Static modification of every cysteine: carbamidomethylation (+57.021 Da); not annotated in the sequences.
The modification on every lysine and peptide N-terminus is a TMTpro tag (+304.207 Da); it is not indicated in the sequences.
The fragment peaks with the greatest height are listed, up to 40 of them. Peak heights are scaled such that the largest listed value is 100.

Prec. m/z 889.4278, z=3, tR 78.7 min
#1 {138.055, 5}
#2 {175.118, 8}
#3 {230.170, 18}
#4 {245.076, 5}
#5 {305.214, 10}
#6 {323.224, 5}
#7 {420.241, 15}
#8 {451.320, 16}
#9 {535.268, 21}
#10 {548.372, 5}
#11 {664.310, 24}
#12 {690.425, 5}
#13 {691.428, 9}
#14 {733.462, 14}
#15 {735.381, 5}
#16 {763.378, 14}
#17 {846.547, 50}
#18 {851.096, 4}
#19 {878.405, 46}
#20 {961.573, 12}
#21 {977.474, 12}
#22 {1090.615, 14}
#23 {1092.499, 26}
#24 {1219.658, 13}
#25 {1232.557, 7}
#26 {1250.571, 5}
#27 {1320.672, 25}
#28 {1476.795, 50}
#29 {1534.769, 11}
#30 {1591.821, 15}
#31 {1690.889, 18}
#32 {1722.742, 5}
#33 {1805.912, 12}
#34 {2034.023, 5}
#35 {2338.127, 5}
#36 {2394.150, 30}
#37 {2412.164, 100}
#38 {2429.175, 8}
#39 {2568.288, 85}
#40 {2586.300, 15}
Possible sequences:
1. DDEVDVDGTVEEDLGKS[Phospho]R - 0.99
Modifications: phosphorylation on S17
Chemical formula: C95[13C]14H179N24[15N]4O46P
Calculated mass: 2665.2617 Da
Share of listed intensity explained: 54%
Protein: Endoplasmin (Hsp90b1, P08113)
Location: 22-39
Neutral mass: 2665.262 Da
Identified fragments:
#1 {138.055, 5} none
#2 {175.118, 8} y1
#3 {230.170, 18} none
#4 {245.076, 5} internal DE
#5 {305.214, 10} cleaved tag
#6 {323.224, 5} none
#7 {420.241, 15} b1
#8 {451.320, 16} none
#9 {535.268, 21} b2
#10 {548.372, 5} none
#11 {664.310, 24} b3
#12 {690.425, 5} none
#13 {691.428, 9} none
#14 {733.462, 14} y4-H3PO4
#15 {735.381, 5} a4
#16 {763.378, 14} b4
#17 {846.547, 50} y5-H3PO4
#18 {851.096, 4} none
#19 {878.405, 46} b5
#20 {961.573, 12} y6-H3PO4
#21 {977.474, 12} b6
#22 {1090.615, 14} y7-H3PO4
#23 {1092.499, 26} b7
#24 {1219.658, 13} y8-H3PO4
#25 {1232.557, 7} b9-H2O
#26 {1250.571, 5} b9
#27 {1320.672, 25} none
#28 {1476.795, 50} y11-H3PO4
#29 {1534.769, 11} none
#30 {1591.821, 15} y12-H3PO4
#31 {1690.889, 18} y13-H3PO4
#32 {1722.742, 5} b13
#33 {1805.912, 12} y14-H3PO4
#34 {2034.023, 5} y16-H3PO4
#35 {2338.127, 5} none
#36 {2394.150, 30} none
#37 {2412.164, 100} none
#38 {2429.175, 8} none
#39 {2568.288, 85} none
#40 {2586.300, 15} none

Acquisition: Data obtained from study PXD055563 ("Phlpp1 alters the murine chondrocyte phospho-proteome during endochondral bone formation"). This sample is of Mus musculus origin. Sample conditions: material: chondrocytes; extract: phosphopeptide enriched (Fe-NTA); fraction: 11. The proteins underwent trypsin digestion. The mass spectrometer was Orbitrap Fusion Lumos.